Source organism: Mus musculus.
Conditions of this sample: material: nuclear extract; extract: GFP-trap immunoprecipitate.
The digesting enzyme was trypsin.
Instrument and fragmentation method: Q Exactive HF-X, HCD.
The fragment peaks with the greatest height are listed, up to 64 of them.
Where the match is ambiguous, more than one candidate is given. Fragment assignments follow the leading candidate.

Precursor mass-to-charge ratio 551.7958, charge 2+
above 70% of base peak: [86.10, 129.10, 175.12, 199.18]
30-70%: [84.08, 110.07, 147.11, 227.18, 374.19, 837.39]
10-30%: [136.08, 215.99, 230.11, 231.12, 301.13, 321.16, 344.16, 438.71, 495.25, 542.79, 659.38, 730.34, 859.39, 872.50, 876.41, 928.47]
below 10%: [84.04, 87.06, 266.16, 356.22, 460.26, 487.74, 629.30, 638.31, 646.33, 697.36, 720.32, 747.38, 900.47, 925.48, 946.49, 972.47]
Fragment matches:
m/z 84.04: imm(E-H2O)
m/z 86.10: imm(L/I)
m/z 175.12: y1+
m/z 199.18: a2+
m/z 227.18: b2+
m/z 356.22: b3+
m/z 374.19: y6++
m/z 438.71: y7++
m/z 460.26: y3+
m/z 495.25: y8++
m/z 542.79: prec-H2O++
m/z 629.30: y5-NH3+
m/z 646.33: y5+
m/z 730.34: y6-NH3+
m/z 747.38: y6+
m/z 859.39: y7-NH3+
m/z 876.41: y7+
m/z 900.47: a8+
m/z 928.47: b8+
m/z 972.47: y8-NH3+
Proposed peptides:
1) LIETGERER | 0.99
Modified residues: none | Molecular formula: C45H79N15O17 | Cleavages seen: 6 of 8 | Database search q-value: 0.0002 | Taxon: Mus musculus | Precursor neutral mass: 1101.577 Da